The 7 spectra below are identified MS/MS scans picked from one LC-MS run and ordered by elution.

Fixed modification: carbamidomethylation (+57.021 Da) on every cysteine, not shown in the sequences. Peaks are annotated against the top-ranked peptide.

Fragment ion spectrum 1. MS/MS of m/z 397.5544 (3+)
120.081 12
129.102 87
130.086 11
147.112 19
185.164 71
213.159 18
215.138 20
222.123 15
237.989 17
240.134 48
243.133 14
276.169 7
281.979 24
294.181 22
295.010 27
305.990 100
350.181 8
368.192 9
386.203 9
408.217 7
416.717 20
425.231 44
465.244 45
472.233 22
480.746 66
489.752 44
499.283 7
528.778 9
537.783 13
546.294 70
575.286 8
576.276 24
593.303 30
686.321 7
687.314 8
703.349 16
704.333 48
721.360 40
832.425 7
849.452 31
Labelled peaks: 120.08 [imm F] | 129.10 [y1-18] | 130.09 [y1-17] | 147.11 [y1] | 185.16 [a2] | 213.16 [b2] | 215.14 [internal LE-28] | 243.13 [internal LE] | 276.17 [y2-18] | 294.18 [y2] | 368.19 [internal EKQ-18] | 386.20 [internal EKQ] | 416.72 [y7-17(2+)] | 425.23 [y7(2+)] | 465.24 [y4] | 480.75 [y8-18(2+)] | 489.75 [y8(2+)] | 499.28 [internal LEKQ] | 537.78 [y9-17(2+)] | 546.29 [y9(2+)] | 576.28 [y5-17] | 593.30 [y5] | 704.33 [y6-17] | 721.36 [y6] | 832.43 [y7-17] | 849.45 [y7]
Peptide call: VLEKQQGNFK, probability 99%
Monoisotopic mass: 1189.6455 Da
Cleavages seen: 8 of 9

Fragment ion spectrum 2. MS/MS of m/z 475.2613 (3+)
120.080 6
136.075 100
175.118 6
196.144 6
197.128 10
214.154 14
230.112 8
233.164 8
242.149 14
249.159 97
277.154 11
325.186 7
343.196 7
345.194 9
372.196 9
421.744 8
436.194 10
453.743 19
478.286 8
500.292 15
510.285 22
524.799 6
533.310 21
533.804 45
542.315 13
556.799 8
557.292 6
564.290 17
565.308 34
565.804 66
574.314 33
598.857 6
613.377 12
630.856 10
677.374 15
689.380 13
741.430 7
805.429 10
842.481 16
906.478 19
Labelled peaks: 136.08 [imm Y] | 175.12 [y1] | 214.15 [internal IQ-28] | 230.11 [internal TQ] | 242.15 [internal IQ] | 249.16 [a2] | 277.15 [b2] | 325.19 [internal QLT-18] | 343.20 [internal QLT] | 372.20 [y3-64] | 421.74 [y7-64(2+)] | 436.19 [y3] | 453.74 [y7(2+)] | 478.29 [y8-64(2+)] | 500.29 [y4-64] | 510.29 [y8(2+)] | 542.32 [y9-64(2+)] | 564.29 [y4] | 565.31 [y9-18(2+)] | 565.80 [y9-17(2+)] | 574.31 [y9(2+)] | 598.86 [y10-64(2+)] | 613.38 [y5-64] | 630.86 [y10(2+)] | 677.37 [y5] | 741.43 [y6-64] | 805.43 [y6] | 842.48 [b7-18] | 906.48 [y7]
Peptide call: YIQLTQLKM[Oxidation]NR, probability 99%
Monoisotopic mass: 1422.7653 Da
Cleavages seen: 9 of 10

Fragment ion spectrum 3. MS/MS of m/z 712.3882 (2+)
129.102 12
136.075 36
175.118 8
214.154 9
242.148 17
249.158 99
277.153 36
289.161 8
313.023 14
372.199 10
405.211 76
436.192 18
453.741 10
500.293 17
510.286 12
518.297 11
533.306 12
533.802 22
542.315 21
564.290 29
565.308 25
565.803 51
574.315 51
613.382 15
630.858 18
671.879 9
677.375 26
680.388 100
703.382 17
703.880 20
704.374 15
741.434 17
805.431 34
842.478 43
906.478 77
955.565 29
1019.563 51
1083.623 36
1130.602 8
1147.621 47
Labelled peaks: 136.08 [imm Y] | 175.12 [y1] | 214.15 [internal IQ-28] | 242.15 [internal IQ] | 249.16 [a2] | 277.15 [b2] | 289.16 [y2] | 372.20 [y3-64] | 405.21 [b3] | 436.19 [y3] | 453.74 [y7(2+)] | 500.29 [y4-64] | 510.29 [y8(2+)] | 518.30 [b4] | 542.32 [y9-64(2+)] | 564.29 [y4] | 565.31 [y9-18(2+)] | 565.80 [y9-17(2+)] | 574.32 [y9(2+)] | 630.86 [y10(2+)] | 677.38 [y5] | 680.39 [parent-64(2+)] | 703.38 [parent-18(2+)] | 703.88 [parent-17(2+)] | 741.43 [y6-64] | 805.43 [y6] | 842.48 [b7-18] | 906.48 [y7] | 955.57 [y8-64] | 1019.56 [y8] | 1083.62 [y9-64] | 1130.60 [y9-17] | 1147.62 [y9]
Peptide call: YIQLTQLKM[Oxidation]NR, probability 99%
Monoisotopic mass: 1422.7653 Da
Cleavages seen: 10 of 10

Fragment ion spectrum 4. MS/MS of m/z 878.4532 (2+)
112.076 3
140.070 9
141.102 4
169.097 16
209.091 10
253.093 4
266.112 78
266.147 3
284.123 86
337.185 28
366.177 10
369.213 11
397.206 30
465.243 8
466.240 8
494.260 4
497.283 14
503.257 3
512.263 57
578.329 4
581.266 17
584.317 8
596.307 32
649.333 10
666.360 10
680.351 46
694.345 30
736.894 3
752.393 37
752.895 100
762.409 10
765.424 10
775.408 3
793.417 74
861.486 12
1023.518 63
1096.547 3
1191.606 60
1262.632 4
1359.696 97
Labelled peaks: 112.08 [a1] | 140.07 [b1] | 141.10 [internal PA-28] | 169.10 [internal PA] | 209.09 [b2-18] | 266.11 [b3-18] | 266.15 [internal PAP] | 284.12 [b3] | 337.19 [internal PAPA] | 369.21 [a4] | 397.21 [b4] | 494.26 [b5] | 497.28 [y5] | 503.26 [y11-18(2+)] | 512.26 [y11(2+)] | 584.32 [y6] | 596.31 [y13(2+)] | 680.35 [y15(2+)] | 736.89 [y16(2+)] | 1023.52 [y11] | 1191.61 [y13] | 1359.70 [y15]
Peptide call: [Acetyl]-PSGLPAPAPGPTSSPGPAR, probability 90%
Monoisotopic mass: 1754.8951 Da
Cleavages seen: 8 of 18

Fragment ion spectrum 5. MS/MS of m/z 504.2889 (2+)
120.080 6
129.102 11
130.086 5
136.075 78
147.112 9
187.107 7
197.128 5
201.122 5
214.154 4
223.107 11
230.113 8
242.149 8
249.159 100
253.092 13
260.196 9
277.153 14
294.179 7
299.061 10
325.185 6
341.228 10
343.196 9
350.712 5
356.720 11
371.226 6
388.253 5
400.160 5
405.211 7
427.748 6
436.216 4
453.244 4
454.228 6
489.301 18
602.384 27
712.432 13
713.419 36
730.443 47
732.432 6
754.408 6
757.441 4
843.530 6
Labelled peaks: 129.10 [y1-18] | 130.09 [y1-17] | 136.08 [imm Y] | 147.11 [y1] | 214.15 [internal IQ-28] | 230.11 [internal TQ] | 242.15 [internal IQ] | 249.16 [a2] | 260.20 [y2] | 277.15 [b2] | 325.19 [internal QLT-18] | 343.20 [internal QLT] | 356.72 [y6-18(2+)] | 371.23 [y3-17] | 388.25 [y3] | 405.21 [b3] | 489.30 [y4] | 602.38 [y5] | 712.43 [y6-18] | 713.42 [y6-17] | 730.44 [y6] | 843.53 [y7]
Peptide call: YIQLTQLK isolated at M+1, probability 90%
Monoisotopic mass: 1005.5859 Da
Cleavages seen: 7 of 7

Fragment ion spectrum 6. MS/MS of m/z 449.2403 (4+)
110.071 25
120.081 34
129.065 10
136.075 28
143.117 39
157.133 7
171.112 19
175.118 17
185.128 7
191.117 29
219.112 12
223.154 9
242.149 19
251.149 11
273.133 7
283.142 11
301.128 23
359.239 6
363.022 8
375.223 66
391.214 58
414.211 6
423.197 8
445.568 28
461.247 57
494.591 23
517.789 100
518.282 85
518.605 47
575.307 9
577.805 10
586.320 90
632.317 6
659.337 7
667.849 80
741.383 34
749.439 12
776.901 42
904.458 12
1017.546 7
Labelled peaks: 110.07 [imm H] | 120.08 [imm F] | 129.07 [b2] | 136.08 [imm Y] | 143.12 [internal GI-28] | 157.13 [internal IA-28] | 171.11 [internal GI] | 175.12 [y1] | 185.13 [internal IA] | 191.12 [internal AF-28] | 219.11 [internal AF] | 223.15 [internal HL-28] | 242.15 [b3] | 251.15 [internal HL] | 273.13 [internal YH-28] | 301.13 [internal YH] | 359.24 [y3] | 375.22 [y6(2+)] | 391.21 [y10(3+)] | 414.21 [internal YHL] | 423.20 [internal HLGD] | 445.57 [y11(3+)] | 461.25 [y8(2+)] | 494.59 [y12(3+)] | 517.79 [y9(2+)] | 577.81 [y10-17(2+)] | 586.32 [y10(2+)] | 659.34 [y11-17(2+)] | 667.85 [y11(2+)] | 741.38 [y12(2+)] | 749.44 [y6] | 776.90 [y13(2+)] | 904.46 [y8-17] | 1017.55 [y9-17]
Peptide call: AGIAFYHLGDYARALR, probability 99%
Monoisotopic mass: 1792.9373 Da
Cleavages seen: 10 of 15

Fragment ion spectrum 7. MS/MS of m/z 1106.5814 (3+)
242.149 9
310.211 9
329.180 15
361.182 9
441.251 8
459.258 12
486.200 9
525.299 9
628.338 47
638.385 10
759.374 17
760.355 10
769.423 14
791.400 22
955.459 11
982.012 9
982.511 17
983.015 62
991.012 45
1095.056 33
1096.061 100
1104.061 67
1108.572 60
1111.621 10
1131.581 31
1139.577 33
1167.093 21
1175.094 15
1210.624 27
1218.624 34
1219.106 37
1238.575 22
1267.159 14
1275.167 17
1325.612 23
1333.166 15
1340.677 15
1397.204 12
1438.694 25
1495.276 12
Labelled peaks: 242.15 [b3] | 310.21 [internal PVL] | 329.18 [b4] | 525.30 [b6] | 638.39 [b7] | 955.46 [y11] | 983.02 [y21(2+)] | 1096.06 [y23(2+)] | 1131.58 [y24(2+)] | 1167.09 [y25(2+)] | 1210.62 [y26(2+)] | 1267.16 [y27(2+)] | 1340.68 [y28(2+)] | 1397.20 [y29(2+)] | 1495.28 [y31(2+)]
Peptide call: GALSPVLM[Oxidation]LSAAPEPPPRPPPALSPPGSGPGSGSR, probability 85%
Monoisotopic mass: 3316.7238 Da
Cleavages seen: 11 of 34

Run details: Source species: Homo sapiens. The proteins underwent trypsin digestion. The peptide ions were fragmented by HCD.